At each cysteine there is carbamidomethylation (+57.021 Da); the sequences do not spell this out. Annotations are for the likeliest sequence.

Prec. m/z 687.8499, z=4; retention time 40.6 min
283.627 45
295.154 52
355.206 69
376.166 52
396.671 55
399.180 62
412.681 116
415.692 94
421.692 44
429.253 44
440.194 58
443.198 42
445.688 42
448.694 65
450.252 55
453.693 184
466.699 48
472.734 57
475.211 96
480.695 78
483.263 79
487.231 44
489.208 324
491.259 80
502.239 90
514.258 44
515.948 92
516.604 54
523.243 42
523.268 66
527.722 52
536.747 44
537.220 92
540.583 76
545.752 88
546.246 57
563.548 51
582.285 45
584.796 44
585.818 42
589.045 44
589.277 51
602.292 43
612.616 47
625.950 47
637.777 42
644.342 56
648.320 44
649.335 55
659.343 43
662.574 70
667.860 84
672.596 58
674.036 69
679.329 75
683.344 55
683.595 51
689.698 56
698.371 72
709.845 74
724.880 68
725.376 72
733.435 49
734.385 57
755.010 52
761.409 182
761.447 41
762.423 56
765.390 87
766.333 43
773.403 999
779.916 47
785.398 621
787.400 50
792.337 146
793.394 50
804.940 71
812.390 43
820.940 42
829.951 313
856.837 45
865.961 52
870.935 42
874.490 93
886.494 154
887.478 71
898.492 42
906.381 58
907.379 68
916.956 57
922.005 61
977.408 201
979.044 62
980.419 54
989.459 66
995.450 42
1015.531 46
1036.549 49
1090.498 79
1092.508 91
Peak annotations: 589.28 y5; 785.40 y7; 898.49 y8; 667.86 y11^2+; 724.88 y12^2+; 773.40 y13^2+; 515.95 y13^3+; 829.95 y14^2+; 886.49 y15^2+; 922.01 y16^2+; 979.04 y17^2+; 283.63 b4^2+; 792.34 b6; 396.67 b6^2+; 906.38 b7; 453.69 b7^2+; 977.41 b8; 489.21 b8^2+; 1090.50 b9; 545.75 b9^2+; 602.29 b10^2+; 659.34 y11-NH3^2+; 502.24 b4-CH4SO; 480.70 b8-NH3^2+; 536.75 b9-H2O^2+; 916.96 b15-H2O^2+; 683.34 precursor-H2O^4+; 683.60 precursor-NH3^4+; 761.41 internal PNWLHI; 725.38 y12^2+ isotope
Best hit: M(+15.99)FRDPENALLPNWLHIPVGYHGR
Confidence: very strong, 99%
Other contenders: n/a
PTMs: oxidation on M1
Elemental formula: C126H186N36O32S
Precursor mass error: -1.8 ppm
Precursor neutral mass: 2747.370 Da

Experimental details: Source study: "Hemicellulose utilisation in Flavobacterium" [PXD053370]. The origin of the sample is Flavobacterium sp. F52. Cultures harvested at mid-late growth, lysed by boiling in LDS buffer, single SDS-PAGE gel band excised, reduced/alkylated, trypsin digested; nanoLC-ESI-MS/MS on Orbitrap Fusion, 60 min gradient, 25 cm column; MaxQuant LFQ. Sample details: strain: DSM2064 (UW101); material: whole cells; medium: minimal A medium with glucose. Digestion: trypsin. Data acquired on Orbitrap Fusion.